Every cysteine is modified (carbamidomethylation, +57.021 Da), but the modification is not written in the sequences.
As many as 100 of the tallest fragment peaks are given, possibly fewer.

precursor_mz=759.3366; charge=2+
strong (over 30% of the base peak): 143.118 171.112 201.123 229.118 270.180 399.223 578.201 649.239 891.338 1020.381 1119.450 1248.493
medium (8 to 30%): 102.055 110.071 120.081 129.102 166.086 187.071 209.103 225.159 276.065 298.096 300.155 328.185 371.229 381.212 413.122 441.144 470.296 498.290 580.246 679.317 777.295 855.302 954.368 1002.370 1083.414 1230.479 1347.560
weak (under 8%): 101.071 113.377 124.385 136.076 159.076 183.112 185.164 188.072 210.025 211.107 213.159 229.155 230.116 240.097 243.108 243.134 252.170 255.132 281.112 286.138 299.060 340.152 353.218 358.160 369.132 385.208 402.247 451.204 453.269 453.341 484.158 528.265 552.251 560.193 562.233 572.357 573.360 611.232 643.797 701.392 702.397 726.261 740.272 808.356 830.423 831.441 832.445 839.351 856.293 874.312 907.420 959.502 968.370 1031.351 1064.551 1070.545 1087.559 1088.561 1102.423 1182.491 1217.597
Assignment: GIVEVENQAHCDF
Match probability: 0.99
Runners-up: none
Molecular formula: C64H96N18O23S
Calculated mass: 1516.6616 Da
Error: -2.0 ppm
Matched intensity: 74%
Bonds covered: 11 of 12
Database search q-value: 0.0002
Protein: Septin-5 (SEPTIN5, Q99719)
Location: 268-280
Organism: Homo sapiens
Neutral mass: 1516.659 Da
Order not fixed by the main ion series: G1-I2
Peak labels: 101.071 -> imm. Q | 102.055 -> imm. E | 110.071 -> imm. H | 120.081 -> imm. F | 143.118 -> a2 | 166.086 -> y1 | 171.112 -> b2 | 185.164 -> internal IV-CO | 201.123 -> internal VE-CO | 209.103 -> internal AH | 211.107 -> internal VE-H2O | 213.159 -> internal IV | 229.118 -> internal VE | 243.108 -> internal NQ | 252.170 -> b3-H2O | 270.180 -> b3 | 276.065 -> internal CD | 281.112 -> y2 | 298.096 -> internal HC | 328.185 -> internal VEV | 340.152 -> internal EVE-H2O | 358.160 -> internal EVE | 369.132 -> internal AHC | 371.229 -> a4 | 381.212 -> b4-H2O | 399.223 -> b4 | 413.122 -> internal HCD | 441.144 -> y3 | 451.204 -> internal NQAH | 470.296 -> a5 | 484.158 -> internal AHCD | 498.290 -> b5 | 560.193 -> y4-H2O | 578.201 -> y4 | 649.239 -> y5 | 777.295 -> y6 | 874.312 -> y7-NH3 | 891.338 -> y7 | 1002.370 -> y8-H2O | 1020.381 -> y8 | 1102.423 -> y9-NH3 | 1119.450 -> y9 | 1230.479 -> y10-H2O | 1248.493 -> y10 | 1347.560 -> y11

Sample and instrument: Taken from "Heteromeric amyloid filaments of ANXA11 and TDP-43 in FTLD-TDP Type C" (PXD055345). Species: Homo sapiens. Peptides were produced with chymotrypsin as the protease. Spectra were acquired by HCD fragmentation; the instrument was Q Exactive Plus.